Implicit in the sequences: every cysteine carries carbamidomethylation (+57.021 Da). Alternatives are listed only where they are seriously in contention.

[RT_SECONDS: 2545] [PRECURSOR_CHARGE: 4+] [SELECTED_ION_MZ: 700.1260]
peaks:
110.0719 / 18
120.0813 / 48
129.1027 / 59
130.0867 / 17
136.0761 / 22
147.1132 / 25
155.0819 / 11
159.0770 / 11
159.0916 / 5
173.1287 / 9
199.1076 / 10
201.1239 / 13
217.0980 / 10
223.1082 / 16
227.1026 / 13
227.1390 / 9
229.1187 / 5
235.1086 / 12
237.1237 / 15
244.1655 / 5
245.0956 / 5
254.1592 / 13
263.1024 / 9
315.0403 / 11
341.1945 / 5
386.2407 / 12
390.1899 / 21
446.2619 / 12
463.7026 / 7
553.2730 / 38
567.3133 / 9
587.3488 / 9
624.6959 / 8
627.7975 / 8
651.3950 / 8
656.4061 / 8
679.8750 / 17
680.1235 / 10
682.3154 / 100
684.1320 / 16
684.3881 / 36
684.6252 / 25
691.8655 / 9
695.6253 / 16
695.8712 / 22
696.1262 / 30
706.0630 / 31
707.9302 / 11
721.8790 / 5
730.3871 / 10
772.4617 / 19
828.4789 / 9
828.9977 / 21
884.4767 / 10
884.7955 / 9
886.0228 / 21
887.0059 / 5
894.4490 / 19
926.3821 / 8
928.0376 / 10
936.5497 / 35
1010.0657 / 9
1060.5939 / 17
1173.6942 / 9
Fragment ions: 147.1132 y1, 446.2619 y4, 1060.5939 y10, 1173.6942 y11, 587.3488 y11²⁺, 651.3950 y12²⁺, 707.9302 y13²⁺, 772.4617 y14²⁺, 828.9977 y15²⁺, 886.0228 y16²⁺, 936.5497 y17²⁺, 624.6959 y17³⁺, 1010.0657 y18²⁺, 706.0630 y19³⁺, 254.1592 b2, 341.1945 b3, 553.2730 b5, 682.3154 b6, 390.1899 b7²⁺, 463.7026 b8²⁺, 627.7975 b11²⁺, 884.4767 b24³⁺, 129.1027 y1-H2O, 130.0867 y1-NH3, 928.0376 y17-NH3²⁺, 684.1320 p-CH4SO⁴⁺, 695.6253 p-H2O⁴⁺, 695.8712 p-NH3⁴⁺, 159.0770 int(SA), 173.1287 int(IS-CO), 199.1076 int(EP-CO), 201.1239 int(IS), 227.1026 int(EP), 229.1187 int(LD), 245.0956 int(PM(ox)), 684.3881 p-CH4SO⁴⁺ M+1, 696.1262 p-NH3⁴⁺ M+1
First choice: RPSPDEPM(ox)TNLELKISASLKQALDK
Estimated confidence: 99%
Modified residues: oxidation on M8
Molecular formula: C120H205N33O41S
Theoretical neutral mass: 2796.4691 Da
Precursor error: +2.1 ppm
Matched intensity: 67%
Bonds covered: 15 of 24
Protein: Cysteine and histidine-rich domain-containing protein 1 (CHORDC1, Q9UHD1)
Location: 108-132
Species: Homo sapiens

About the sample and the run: The specimen is from Homo sapiens. Proteolytic enzyme: trypsin. Fragmentation was carried out by HCD.